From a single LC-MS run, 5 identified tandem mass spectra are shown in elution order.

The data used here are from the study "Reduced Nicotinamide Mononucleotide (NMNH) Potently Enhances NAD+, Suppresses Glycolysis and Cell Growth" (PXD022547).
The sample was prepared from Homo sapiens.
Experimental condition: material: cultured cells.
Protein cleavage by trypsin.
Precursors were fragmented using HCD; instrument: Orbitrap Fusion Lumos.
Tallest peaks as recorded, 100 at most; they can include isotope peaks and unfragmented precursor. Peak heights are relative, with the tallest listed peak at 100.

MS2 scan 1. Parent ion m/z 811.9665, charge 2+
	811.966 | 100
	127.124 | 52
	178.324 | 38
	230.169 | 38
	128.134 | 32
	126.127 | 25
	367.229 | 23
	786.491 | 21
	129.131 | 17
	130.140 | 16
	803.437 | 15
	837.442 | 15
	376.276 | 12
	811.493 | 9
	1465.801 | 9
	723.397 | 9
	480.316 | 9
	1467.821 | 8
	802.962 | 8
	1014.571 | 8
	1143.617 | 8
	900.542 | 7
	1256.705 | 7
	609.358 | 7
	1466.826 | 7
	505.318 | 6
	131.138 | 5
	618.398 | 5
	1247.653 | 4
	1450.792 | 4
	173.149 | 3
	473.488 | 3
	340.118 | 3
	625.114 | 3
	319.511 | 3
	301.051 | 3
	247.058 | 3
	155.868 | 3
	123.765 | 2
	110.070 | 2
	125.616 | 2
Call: (tmt)-HLENNPALEK(tmt) [99%]
Precursor mass error: -0.6 ppm; Bonds covered: 8 of 9; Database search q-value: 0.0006
Peak identities:
- 110.070: immonium H
- 126.127: reporter ion
- 127.124: reporter ion
- 128.134: reporter ion
- 129.131: reporter ion
- 130.140: reporter ion
- 131.138: reporter ion
- 230.169: whole tag
- 367.229: b1
- 376.276: y1
- 480.316: b2
- 505.318: y2
- 609.358: b3
- 618.398: y3
- 723.397: b4
- 786.491: y5
- 802.962: prec-H2O++
- 811.966: prec++
- 837.442: b5
- 900.542: y6
- 1014.571: y7
- 1143.617: y8
- 1247.653: b9
- 1256.705: y9

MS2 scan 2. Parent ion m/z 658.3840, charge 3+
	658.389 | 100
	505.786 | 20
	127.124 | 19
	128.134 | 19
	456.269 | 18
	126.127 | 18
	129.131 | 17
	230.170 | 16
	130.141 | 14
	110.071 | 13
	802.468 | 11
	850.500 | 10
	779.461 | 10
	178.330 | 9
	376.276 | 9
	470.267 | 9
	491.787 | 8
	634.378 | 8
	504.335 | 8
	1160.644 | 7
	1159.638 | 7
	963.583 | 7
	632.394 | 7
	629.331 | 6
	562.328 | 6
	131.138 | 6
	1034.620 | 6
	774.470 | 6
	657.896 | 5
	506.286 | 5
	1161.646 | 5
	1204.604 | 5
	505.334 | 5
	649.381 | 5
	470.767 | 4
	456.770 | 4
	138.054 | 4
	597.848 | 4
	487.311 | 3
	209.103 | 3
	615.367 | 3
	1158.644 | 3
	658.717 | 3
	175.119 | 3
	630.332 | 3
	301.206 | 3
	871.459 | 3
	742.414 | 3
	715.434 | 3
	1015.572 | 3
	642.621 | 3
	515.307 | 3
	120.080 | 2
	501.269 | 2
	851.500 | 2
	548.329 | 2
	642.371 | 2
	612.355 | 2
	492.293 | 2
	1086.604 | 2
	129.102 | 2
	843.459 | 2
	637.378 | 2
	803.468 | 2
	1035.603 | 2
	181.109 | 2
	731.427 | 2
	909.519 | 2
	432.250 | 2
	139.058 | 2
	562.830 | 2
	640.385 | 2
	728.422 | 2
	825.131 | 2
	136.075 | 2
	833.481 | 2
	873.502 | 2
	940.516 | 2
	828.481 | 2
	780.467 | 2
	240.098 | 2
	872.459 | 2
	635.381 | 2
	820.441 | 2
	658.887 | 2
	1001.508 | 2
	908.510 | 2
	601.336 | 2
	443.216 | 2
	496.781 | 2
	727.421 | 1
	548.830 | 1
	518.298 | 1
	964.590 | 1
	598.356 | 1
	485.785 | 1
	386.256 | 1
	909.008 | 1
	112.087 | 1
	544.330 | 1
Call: FK(tmt)EPAHALAFQQK(tmt) [98%]
Precursor mass error: +0.1 ppm; Bonds covered: 10 of 12; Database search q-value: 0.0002
Peak identities:
- 110.071: immonium H
- 120.080: immonium F
- 126.127: reporter ion
- 127.124: reporter ion
- 128.134: reporter ion
- 129.131: reporter ion
- 130.141: reporter ion
- 131.138: reporter ion
- 181.109: int. AH-CO
- 209.103: int. AH
- 230.170: whole tag
- 376.276: y1
- 470.267: b6++
- 470.767: b6++ isotope
- 487.311: y2-NH3
- 496.781: b7-H2O++
- 504.335: y2
- 505.334: y2 isotope
- 505.786: b7++
- 506.286: b7++ isotope
- 562.328: b8++
- 562.830: b8++ isotope
- 597.848: b9++
- 615.367: y3-NH3
- 632.394: y3
- 634.378: b3
- 635.381: b3 isotope
- 658.389: prec+++
- 658.717: prec+++ isotope
- 731.427: b4
- 774.470: a5
- 779.461: y4
- 780.467: y4 isotope
- 802.468: b5
- 803.468: b5 isotope
- 833.481: y5-NH3
- 850.500: y5
- 851.500: y5 isotope
- 963.583: y6
- 964.590: y6 isotope
- 1034.620: y7

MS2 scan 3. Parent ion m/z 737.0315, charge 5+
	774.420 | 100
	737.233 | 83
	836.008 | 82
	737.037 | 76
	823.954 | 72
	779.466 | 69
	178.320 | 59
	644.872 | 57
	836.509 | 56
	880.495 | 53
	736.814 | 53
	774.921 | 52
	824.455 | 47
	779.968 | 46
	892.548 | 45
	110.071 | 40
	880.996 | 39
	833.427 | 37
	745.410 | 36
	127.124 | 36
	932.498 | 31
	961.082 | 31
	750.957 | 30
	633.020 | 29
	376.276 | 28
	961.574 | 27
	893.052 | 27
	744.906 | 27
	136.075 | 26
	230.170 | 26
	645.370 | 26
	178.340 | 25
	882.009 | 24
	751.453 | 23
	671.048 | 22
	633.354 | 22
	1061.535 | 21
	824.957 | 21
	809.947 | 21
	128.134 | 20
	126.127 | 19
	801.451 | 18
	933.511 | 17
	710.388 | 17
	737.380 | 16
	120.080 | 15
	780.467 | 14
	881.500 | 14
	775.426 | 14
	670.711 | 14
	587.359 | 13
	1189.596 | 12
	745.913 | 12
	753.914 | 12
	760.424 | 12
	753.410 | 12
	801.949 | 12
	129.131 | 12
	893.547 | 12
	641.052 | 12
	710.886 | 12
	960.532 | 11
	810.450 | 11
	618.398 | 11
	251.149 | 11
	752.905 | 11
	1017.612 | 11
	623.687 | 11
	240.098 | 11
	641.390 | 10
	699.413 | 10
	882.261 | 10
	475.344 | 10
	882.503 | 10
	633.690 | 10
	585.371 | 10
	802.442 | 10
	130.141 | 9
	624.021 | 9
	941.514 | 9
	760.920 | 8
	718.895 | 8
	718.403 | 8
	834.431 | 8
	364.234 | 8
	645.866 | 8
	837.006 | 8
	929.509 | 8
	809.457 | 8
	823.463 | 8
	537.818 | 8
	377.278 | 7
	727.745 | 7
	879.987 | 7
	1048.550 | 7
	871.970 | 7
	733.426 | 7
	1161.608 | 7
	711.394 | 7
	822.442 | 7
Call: (tmt)-MIK(tmt)NEVDMQVLHLLGPK(tmt)LEADLEK(tmt) selected as M+1 [99%]
Bonds covered: 14 of 23; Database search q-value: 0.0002
Peak identities:
- 110.071: immonium H
- 126.127: reporter ion
- 127.124: reporter ion
- 128.134: reporter ion
- 129.131: reporter ion
- 130.141: reporter ion
- 230.170: whole tag
- 251.149: int. LH
- 364.234: int. LHL
- 376.276: y1
- 377.278: y1 isotope
- 537.818: b5++
- 587.359: b6++
- 618.398: y3
- 633.020: b12+++
- 633.354: b12+++ isotope
- 633.690: b12+++ 2nd isotope
- 641.052: y13+++
- 641.390: y13+++ isotope
- 644.872: b7++
- 645.370: b7++ isotope
- 645.866: b7++ 2nd isotope
- 670.711: b13+++
- 671.048: b13+++ isotope
- 710.388: b8++
- 710.886: b8++ isotope
- 711.394: b8++ 2nd isotope
- 733.426: y4
- 750.957: y9++
- 751.453: y9++ isotope
- 774.420: b9++
- 774.921: b9++ isotope
- 775.426: b9++ 2nd isotope
- 779.466: y10++
- 779.968: y10++ isotope
- 780.467: y10++ 2nd isotope
- 823.954: b10++
- 824.455: b10++ isotope
- 824.957: b10++ 2nd isotope
- 836.008: y11++
- 836.509: y11++ isotope
- 837.006: y11++ 2nd isotope
- 871.970: b11-NH3++
- 880.495: b11++
- 880.996: b11++ isotope
- 881.500: b11++ 2nd isotope
- 882.009: b11++ 3rd isotope
- 892.548: y12++
- 893.052: y12++ isotope
- 893.547: y12++ 2nd isotope
- 961.082: y13++
- 1017.612: y14++

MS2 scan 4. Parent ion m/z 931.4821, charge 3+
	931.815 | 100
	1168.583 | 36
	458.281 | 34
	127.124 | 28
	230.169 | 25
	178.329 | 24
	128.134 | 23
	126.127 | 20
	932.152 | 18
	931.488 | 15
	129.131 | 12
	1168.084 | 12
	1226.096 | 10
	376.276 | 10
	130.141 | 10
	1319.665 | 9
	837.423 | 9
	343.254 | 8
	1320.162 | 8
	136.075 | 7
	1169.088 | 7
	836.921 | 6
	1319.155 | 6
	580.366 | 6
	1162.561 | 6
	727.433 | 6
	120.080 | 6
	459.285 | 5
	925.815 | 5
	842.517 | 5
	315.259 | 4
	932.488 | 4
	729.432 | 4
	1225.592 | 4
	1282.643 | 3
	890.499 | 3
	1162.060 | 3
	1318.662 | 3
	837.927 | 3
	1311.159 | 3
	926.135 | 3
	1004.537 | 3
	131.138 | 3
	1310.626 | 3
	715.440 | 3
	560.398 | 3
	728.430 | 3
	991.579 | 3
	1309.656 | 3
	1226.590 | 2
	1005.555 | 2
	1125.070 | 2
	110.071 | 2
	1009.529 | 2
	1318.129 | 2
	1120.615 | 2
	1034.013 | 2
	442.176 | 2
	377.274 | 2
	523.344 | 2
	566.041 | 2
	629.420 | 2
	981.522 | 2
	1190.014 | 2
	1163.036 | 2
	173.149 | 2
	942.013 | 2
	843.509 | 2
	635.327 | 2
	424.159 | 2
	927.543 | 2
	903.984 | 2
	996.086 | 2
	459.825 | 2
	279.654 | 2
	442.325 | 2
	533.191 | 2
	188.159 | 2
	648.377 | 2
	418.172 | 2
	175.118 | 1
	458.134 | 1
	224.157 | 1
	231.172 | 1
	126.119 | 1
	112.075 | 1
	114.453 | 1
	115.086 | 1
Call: (tmt)-LN(deam)SAIIYDRDFSYNYFGFK(tmt) [99%]
Precursor mass error: -0.7 ppm; Bonds covered: 11 of 18; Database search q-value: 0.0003
Peak identities:
- 120.080: immonium F
- 126.119: reporter ion
- 126.127: reporter ion
- 127.124: reporter ion
- 128.134: reporter ion
- 129.131: reporter ion
- 130.141: reporter ion
- 131.138: reporter ion
- 136.075: immonium Y
- 230.169: whole tag
- 231.172: whole tag isotope
- 315.259: a1
- 343.254: b1
- 376.276: y1
- 458.281: b2
- 459.285: b2 isotope
- 523.344: y2
- 580.366: y3
- 727.433: y4
- 728.430: y4 isotope
- 729.432: b5
- 836.921: y11++
- 837.423: y11++ isotope
- 837.927: y11++ 2nd isotope
- 842.517: b6
- 890.499: y5
- 925.815: prec-NH3+++
- 931.488: prec+++
- 1004.537: y6
- 1120.615: b8
- 1168.084: y17++
- 1225.592: y18++
- 1226.096: y18++ isotope
- 1226.590: y18++ 2nd isotope

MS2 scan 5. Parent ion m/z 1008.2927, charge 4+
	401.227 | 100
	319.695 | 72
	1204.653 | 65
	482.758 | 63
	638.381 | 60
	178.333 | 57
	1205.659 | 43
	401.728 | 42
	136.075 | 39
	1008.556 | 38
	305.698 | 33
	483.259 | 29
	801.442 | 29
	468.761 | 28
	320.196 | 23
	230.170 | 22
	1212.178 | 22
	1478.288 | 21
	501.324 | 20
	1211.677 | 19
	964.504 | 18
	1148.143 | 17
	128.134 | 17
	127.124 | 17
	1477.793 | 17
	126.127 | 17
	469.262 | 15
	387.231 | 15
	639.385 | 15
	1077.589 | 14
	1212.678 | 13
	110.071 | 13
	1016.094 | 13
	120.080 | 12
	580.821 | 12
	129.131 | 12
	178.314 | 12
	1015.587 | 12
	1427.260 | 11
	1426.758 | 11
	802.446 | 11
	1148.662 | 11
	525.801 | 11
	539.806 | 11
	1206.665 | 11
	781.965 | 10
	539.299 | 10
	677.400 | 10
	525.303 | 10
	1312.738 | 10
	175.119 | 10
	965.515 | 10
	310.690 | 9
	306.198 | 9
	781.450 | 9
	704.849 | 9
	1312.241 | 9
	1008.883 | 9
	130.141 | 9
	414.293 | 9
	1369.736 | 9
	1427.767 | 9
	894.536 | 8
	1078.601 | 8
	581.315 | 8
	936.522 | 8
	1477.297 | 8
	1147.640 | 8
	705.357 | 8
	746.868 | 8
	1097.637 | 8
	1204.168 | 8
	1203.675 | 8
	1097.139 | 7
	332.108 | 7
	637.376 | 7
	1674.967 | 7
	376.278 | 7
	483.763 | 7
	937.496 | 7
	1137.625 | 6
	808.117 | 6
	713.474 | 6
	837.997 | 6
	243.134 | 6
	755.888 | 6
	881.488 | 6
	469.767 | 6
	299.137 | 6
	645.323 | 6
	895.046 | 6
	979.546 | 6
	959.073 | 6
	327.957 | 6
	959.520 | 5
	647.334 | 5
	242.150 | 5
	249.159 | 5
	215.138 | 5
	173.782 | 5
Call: (tmt)-IASHYYITN(deam)DTVQTYNQLLK(tmt)PTLSEIELFR [95%]
Precursor mass error: -2.2 ppm; Bonds covered: 19 of 29; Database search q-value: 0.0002
Peak identities:
- 110.071: immonium H
- 120.080: immonium F
- 126.127: reporter ion
- 127.124: reporter ion
- 128.134: reporter ion
- 129.131: reporter ion
- 130.141: reporter ion
- 136.075: immonium Y
- 175.119: y1
- 215.138: int. IT
- 230.170: whole tag
- 242.150: int. QL
- 243.134: int. EI
- 310.690: b4-H2O++
- 319.695: b4++
- 320.196: b4++ isotope
- 332.108: int. TN(deam)D
- 401.227: b5++
- 401.728: b5++ isotope
- 414.293: b2
- 482.758: b6++
- 483.259: b6++ isotope
- 483.763: b6++ 2nd isotope
- 501.324: b3
- 539.299: b7++
- 539.806: b7++ isotope
- 580.821: b8-H2O++
- 638.381: b4
- 639.385: b4 isotope
- 647.334: b9++
- 677.400: y5
- 704.849: b10++
- 705.357: b10++ isotope
- 746.868: b11-NH3++
- 781.450: y11++
- 801.442: b5
- 802.446: b5 isotope
- 808.117: y18+++
- 837.997: y12++
- 894.536: y13++
- 895.046: y13++ isotope
- 964.504: b6
- 965.515: b6 isotope
- 1015.587: y15++
- 1016.094: y15++ isotope
- 1077.589: b7
- 1078.601: b7 isotope
- 1097.139: y16++
- 1097.637: y16++ isotope
- 1147.640: y17++
- 1148.143: y17++ isotope
- 1204.653: y10
- 1205.659: y10 isotope
- 1206.665: y10 2nd isotope
- 1211.677: y18++
- 1212.178: y18++ isotope
- 1212.678: y18++ 2nd isotope
- 1426.758: y22++
- 1427.260: y22++ isotope
- 1427.767: y22++ 2nd isotope
- 1477.297: y23++
- 1477.793: y23++ isotope
- 1478.288: y23++ 2nd isotope
- 1674.967: y12